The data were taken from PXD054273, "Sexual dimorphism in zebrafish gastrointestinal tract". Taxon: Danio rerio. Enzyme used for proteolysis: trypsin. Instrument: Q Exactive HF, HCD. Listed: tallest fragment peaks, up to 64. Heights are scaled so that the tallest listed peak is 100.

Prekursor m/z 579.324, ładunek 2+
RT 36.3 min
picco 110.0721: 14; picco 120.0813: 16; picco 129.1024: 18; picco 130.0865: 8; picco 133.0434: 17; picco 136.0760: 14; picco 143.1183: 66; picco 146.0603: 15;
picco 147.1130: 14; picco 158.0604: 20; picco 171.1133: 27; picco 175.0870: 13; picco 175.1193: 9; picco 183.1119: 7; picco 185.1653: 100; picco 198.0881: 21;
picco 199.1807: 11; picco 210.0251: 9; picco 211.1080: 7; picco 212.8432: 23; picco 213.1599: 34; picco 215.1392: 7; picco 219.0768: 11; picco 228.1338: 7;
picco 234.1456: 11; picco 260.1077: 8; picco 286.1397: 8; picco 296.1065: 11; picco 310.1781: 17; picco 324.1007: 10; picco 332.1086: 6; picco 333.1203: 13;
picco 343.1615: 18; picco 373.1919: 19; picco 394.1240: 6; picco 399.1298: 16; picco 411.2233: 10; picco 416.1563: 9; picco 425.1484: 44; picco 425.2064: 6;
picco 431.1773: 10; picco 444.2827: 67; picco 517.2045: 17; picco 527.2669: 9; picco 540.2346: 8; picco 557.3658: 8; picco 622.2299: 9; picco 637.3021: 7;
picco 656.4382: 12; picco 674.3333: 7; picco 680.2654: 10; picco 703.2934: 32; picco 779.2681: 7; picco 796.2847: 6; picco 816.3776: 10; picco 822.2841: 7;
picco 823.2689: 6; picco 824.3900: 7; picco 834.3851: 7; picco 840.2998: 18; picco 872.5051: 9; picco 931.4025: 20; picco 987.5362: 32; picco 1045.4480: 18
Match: AVDSEVIPLSK (prob. 0.99)
Backbone bonds with an ion: 7 of 10
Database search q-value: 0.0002
From protein: Alpha-mannosidase (man2b1, A0A8M2BH83)
Position in protein: 525-535
Order not shown by the fragments: A1-V2, S4-E5, P8-L9
Annotated peaks:
444.2827 y4+
143.1183 a2+
987.5362 y9+
171.1133 b2+
129.1024 y1-H2O+
147.1130 y1+
656.4382 y6+
234.1456 y2+
431.1773 internal VDSE
872.5051 y8+
557.3658 y5+
286.1397 b3+
130.0865 y1-NH3+
332.1086 internal DSE